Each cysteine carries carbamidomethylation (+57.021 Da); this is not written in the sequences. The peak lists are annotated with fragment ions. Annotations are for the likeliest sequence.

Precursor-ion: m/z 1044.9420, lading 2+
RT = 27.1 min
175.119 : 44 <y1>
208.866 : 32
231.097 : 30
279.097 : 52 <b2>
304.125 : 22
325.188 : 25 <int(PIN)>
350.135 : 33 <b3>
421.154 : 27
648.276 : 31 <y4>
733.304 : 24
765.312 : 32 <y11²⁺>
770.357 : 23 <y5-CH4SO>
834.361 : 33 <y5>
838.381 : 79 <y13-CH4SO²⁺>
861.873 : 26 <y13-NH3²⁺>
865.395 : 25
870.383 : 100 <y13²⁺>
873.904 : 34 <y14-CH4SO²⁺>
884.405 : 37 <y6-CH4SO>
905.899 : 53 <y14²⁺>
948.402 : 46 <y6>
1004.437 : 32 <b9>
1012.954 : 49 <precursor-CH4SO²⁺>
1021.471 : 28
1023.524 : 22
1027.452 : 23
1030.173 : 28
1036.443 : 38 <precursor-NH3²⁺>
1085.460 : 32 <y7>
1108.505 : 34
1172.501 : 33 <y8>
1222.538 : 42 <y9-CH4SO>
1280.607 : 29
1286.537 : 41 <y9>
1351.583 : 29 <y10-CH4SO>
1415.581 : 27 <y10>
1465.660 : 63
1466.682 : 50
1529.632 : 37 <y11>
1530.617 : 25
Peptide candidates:
1. YDAPINENSHNWYM[+15.9949]YR, high, 99%
Monoisotopic mass: 2087.8796 Da
Bond coverage: 11 of 15
Neutral mass: 2087.869 Da

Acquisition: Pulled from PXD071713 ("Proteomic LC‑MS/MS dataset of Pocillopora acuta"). Material from Pocillopora acuta was analysed. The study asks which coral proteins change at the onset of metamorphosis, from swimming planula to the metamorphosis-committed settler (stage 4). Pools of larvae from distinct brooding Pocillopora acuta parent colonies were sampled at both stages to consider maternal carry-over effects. Recorded for this sample: material: whole larvae (pool of 10); time: stage 4 settler. Cleavage enzyme: trypsin. Spectra from Q Exactive HF, fragmentation method HCD.